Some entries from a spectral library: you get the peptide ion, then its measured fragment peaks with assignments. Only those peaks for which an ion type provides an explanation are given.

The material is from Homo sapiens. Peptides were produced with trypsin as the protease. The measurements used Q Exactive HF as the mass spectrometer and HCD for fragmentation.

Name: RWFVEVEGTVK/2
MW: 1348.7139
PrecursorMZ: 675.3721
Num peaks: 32
120.0814 80 imm F
129.1028 72 y1-H2O
130.0868 67 y1-NH3
147.1133 94 y1
159.0921 11 imm W
173.1289 11 TV-CO internal
183.1134 38 TV-H2O internal
201.1237 16 TV internal
228.1719 12 y2-H2O
229.1183 17 VE internal
246.1819 42 y2
267.1497 13 y5++
347.2288 10 y3
386.2399 11 y4-H2O
404.2521 27 y4
533.2915 10 y5
588.3115 28 y10-H2O++
589.3247 32 b4
666.3620 24 precursor-H2O++
666.8623 35 precursor-H2O++ M+1
690.3705 13 a5
718.3685 100 b5
789.4465 14 a6
817.4380 56 b6
918.4893 28 a7
946.4804 56 b7
1003.5026 50 b8
1076.5536 44 a9
1086.5417 51 b9-H2O
1104.5530 55 b9
1175.6246 55 y10-H2O
1203.6227 22 b10
Conf.: 0.90

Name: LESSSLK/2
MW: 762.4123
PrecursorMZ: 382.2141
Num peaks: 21
129.1027 44 y1-H2O
130.0867 24 y1-NH3
147.0770 3 SS-CO internal
147.1131 41 y1
157.0610 5 SS-H2O internal
173.1288 9 SL-CO internal
175.0718 6 SS internal
201.1245 4 SL internal
215.1396 88 a2
242.1864 5 y2-H2O
243.1345 23 b2
244.0935 52 SSS-H2O internal
260.1976 30 y2
262.1031 17 SSS internal
347.2294 28 y3
391.1461 3 ESSS internal
434.2637 19 y4
503.2813 4 y5-H2O
521.2947 100 y5
632.3238 37 y6-H2O
650.3352 59 y6
Conf.: 0.99